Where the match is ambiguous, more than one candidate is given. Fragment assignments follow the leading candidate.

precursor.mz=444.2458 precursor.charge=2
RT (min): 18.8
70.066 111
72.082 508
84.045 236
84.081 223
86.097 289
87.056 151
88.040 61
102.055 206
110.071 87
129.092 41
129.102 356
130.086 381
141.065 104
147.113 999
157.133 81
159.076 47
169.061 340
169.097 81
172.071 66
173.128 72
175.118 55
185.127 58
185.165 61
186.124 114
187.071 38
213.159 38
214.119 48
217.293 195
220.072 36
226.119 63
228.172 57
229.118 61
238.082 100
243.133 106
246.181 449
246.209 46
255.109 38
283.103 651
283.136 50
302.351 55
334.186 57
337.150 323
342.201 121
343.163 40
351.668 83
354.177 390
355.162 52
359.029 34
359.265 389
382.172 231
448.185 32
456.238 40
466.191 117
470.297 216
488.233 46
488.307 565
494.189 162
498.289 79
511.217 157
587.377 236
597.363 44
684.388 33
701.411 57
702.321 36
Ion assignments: 147.11 = y1; 283.10 = b3-H2O; 488.31 = y4; 72.08 = V immonium; 246.18 = y2; 359.27 = y3; 130.09 = y1-NH3; 129.10 = y1-H2O; 169.06 = b2-H2O; 86.10 = L/I immonium; 587.38 = y5; 84.05 = E-H2O immonium; 382.17 = b4-H2O; 84.08 = K-NH3 immonium; 470.30 = y4-H2O; 102.06 = a1; 511.22 = b5-H2O; 87.06 = N immonium; 342.20 = int. VEL; 186.12 = int. NV-CO; 243.13 = int. EL; 172.07 = int. GN; 229.12 = int. VE; 185.17 = int. LV-CO; 228.17 = y2-H2O; 214.12 = int. NV; 159.08 = a2; 343.16 = int. NVE; 213.16 = int. LV; 187.07 = b2; 684.39 = y6-NH3
Call: EGNVELVK
Conf.: 0.99
Modifications: none
Calculated mass: 886.4760 Da
Error: +1.2 ppm
Backbone bonds with an ion: 6 of 7
Protein match: Axoneme-associated protein GASP-180 (QR46_0643, A0A132NZ22)
Position in protein: 48-55
Species: Giardia duodenalis
Precursor neutral mass: 886.477 Da
Order not fixed by the main ion series: E1-G2

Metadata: Origin (species): Giardia duodenalis assemblage B. Sample conditions: strain: WBC6; material: trophozoites; genotype: wild type (untransfected); medium: modified TYI-S-33. Digested with trypsin. The measurements used Q Exactive HF as the mass spectrometer and HCD for fragmentation.